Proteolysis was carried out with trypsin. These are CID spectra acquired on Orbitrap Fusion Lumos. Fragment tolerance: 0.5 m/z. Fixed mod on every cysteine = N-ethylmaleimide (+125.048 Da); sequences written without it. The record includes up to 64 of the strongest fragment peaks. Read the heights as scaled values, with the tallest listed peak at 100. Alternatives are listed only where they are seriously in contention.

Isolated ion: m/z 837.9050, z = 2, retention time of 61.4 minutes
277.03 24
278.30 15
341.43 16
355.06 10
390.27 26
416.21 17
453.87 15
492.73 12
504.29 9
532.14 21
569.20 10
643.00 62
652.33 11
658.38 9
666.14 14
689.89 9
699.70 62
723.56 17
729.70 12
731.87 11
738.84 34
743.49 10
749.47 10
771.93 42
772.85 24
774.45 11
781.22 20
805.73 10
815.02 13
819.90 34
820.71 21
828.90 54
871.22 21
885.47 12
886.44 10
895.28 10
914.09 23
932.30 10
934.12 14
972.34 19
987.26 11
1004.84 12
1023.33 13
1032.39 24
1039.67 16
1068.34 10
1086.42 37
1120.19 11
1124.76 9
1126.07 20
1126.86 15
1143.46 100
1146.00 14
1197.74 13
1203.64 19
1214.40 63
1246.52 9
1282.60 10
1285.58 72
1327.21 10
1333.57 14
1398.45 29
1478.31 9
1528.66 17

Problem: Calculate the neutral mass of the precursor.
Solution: Evaluating 2 × (m/z − 1.00728) gives 1673.795 Da.

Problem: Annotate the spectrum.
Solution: 643.00 -> y5; 771.93 -> y6; 871.22 -> y7; 972.34 -> y8; 1086.42 -> y9; 1143.46 -> y10; 1214.40 -> y11; 1285.58 -> y12; 1398.45 -> y13; 699.70 -> y13 2+; 781.22 -> y14 2+; 277.03 -> b2; 390.27 -> b3; 532.14 -> b5; 1032.39 -> b10; 1282.60 -> b12; 1528.66 -> b14; 1068.34 -> y9-H2O; 885.47 -> b9-H2O; 504.29 -> a5; 828.90 -> p-H2O 2+; 772.85 -> y6 isotope

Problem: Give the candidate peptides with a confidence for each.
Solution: LYLAAGNTVESYDMK [99%]